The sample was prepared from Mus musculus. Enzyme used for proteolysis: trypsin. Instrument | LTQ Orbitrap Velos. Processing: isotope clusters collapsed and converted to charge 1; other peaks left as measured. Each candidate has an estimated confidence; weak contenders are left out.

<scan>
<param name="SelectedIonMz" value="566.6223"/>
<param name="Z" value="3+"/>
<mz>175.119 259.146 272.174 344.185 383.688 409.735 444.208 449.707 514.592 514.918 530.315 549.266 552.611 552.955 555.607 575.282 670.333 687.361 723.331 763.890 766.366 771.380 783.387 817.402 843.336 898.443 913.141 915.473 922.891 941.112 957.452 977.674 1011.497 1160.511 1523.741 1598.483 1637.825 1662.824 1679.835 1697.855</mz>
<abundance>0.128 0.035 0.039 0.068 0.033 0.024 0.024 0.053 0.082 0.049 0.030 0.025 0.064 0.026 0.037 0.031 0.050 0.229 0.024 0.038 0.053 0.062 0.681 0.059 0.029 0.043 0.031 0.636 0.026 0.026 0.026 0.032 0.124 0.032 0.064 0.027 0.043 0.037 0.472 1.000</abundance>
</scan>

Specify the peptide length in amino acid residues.
It has 12 residues.

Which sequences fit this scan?
[TMT6plex]-ERGDIN[Deamidated]HERGER (99%)

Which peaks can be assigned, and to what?
y1 175.119, y4++ 259.146, b4++ 344.185, y7++ 449.707, y11++ 670.333, b4 687.361, y6-NH3 766.366, y6 783.387, b6-NH3 898.443, b6 915.473, y8 1011.497, b11 1523.741, precursor 1697.855

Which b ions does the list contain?
b4, b6 and b11.